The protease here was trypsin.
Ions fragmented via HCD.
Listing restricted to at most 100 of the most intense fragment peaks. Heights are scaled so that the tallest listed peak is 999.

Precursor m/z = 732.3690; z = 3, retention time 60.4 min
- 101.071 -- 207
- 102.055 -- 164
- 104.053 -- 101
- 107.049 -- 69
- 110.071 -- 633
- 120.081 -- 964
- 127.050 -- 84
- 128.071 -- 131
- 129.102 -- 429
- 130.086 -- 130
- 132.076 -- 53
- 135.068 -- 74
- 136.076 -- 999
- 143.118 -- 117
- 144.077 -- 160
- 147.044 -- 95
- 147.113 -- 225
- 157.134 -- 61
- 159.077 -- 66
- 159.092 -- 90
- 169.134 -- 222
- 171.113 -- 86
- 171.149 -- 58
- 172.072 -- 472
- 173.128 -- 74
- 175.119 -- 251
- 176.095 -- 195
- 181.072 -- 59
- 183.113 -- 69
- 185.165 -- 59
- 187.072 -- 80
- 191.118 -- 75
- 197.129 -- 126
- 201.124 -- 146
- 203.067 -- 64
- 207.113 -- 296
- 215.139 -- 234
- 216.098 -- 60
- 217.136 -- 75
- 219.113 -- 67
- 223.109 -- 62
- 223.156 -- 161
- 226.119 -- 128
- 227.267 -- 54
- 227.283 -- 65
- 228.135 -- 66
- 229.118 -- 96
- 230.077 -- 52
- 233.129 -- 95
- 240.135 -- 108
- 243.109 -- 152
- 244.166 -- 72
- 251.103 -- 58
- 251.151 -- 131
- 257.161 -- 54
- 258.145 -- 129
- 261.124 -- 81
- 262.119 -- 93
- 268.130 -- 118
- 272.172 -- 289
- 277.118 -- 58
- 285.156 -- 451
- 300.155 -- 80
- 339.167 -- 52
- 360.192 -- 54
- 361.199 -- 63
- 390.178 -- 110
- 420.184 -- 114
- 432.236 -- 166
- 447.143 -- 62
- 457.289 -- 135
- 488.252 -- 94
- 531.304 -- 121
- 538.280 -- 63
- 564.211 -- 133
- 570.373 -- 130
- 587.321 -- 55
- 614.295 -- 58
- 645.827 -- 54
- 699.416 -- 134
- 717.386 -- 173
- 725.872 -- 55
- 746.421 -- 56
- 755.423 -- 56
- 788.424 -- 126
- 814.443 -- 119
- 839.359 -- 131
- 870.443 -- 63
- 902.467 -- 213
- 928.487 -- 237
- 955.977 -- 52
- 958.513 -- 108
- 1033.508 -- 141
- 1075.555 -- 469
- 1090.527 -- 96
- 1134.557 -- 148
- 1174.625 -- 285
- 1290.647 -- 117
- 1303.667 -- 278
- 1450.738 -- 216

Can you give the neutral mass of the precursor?
2194.085 Da, calculated as (m/z − 1.00728) × 3.

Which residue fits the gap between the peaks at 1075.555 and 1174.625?
The gap is 99.070, which matches valine (V), residue mass 99.068.

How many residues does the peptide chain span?
It contains 19 residues.

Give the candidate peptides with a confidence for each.
NGLAFNQFEVFNDELGKPR
How sure: confident, 99%

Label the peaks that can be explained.
imm Q (101.071), imm E (102.055), imm F (120.081), a2 (144.077), b2 (172.072), y1 (175.119), a3 (257.161), b3-NH3 (268.130), y2 (272.172), b3 (285.156), internal ELG (300.155), b4-NH3 (339.167), internal FNQ (390.178), y4 (457.289), y9^2 (538.280), y5 (570.373), y6 (699.416), y12^2 (725.872), y7 (814.443), y8 (928.487), y16^2 (955.977), y9 (1075.555), y10 (1174.625), y11 (1303.667), y12 (1450.738)

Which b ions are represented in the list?
b2 and b3.